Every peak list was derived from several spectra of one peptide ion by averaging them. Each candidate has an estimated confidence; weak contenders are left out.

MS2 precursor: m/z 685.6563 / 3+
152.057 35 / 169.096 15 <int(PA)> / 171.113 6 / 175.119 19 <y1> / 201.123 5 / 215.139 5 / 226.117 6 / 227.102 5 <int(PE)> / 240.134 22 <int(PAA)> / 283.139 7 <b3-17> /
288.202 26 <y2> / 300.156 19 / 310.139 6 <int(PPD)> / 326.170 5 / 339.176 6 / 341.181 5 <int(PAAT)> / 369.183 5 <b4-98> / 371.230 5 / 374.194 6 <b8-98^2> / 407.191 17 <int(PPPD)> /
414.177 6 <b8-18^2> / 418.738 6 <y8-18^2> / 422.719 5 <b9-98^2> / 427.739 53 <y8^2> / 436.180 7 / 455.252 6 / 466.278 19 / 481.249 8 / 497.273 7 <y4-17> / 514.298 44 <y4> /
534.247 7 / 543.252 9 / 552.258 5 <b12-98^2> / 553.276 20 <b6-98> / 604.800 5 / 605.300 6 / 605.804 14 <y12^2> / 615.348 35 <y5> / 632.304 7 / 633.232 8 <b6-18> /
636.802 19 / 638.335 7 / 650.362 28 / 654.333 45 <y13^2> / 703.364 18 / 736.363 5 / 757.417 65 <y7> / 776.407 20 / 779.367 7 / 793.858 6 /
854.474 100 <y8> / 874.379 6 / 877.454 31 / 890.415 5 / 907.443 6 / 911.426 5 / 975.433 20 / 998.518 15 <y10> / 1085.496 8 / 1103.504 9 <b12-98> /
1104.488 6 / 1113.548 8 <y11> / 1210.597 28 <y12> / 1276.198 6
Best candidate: GNKS[+79.9663]PSPPPDGSPAATPEIR
Confidence in the match: likely
Alternative assignments: GNKSPS[+79.9663]PPPDGSPAATPEIR (long shot)
Protein: Myc box-dependent-interacting protein 1 (Bin1, O08539)

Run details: The sample was prepared from Mus musculus. Note that fragmentation was by HCD.